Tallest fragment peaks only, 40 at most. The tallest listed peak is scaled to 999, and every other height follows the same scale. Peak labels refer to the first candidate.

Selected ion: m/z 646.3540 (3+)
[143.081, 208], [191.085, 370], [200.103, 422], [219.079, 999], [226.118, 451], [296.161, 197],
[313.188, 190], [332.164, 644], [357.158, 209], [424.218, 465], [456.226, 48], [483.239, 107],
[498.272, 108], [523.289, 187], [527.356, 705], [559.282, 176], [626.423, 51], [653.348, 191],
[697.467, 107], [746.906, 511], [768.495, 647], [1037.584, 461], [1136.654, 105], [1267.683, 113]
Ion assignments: b2 = 219.079, b3 = 332.164, y14^2 = 746.906, y10 = 1037.584, internal PQ = 226.118, a2 = 191.085, internal PQM = 357.158, y6 = 653.348, y12 = 1267.683, y4 = 483.239, y11 = 1136.654, internal PQMV = 456.226
Interpretation: SMILPQMVGLTIAVHNGR
P(correct): 90%
PTMs: none
Formula: C84H145N25O23S2
Calculated mass: 1936.0387 Da
Error: +0.8 ppm
Intensity explained: 55%
Backbone bonds with an ion: 8 of 17
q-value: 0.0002
Measured neutral mass: 1936.040 Da
Residues the ladder does not order: S1-M2, P5-Q6, G9-I12, A13-V14, H15-R18

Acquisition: Sample origin: Pseudomonas putida KT2440. Conditions of this sample: strain: PaW85 (KT2440 isogenic); material: whole cells; genotype: truA deletion; medium: M9 glucose + casamino acids; time: mid-log phase. Protease: trypsin. Note that the instrument was LTQ Orbitrap XL.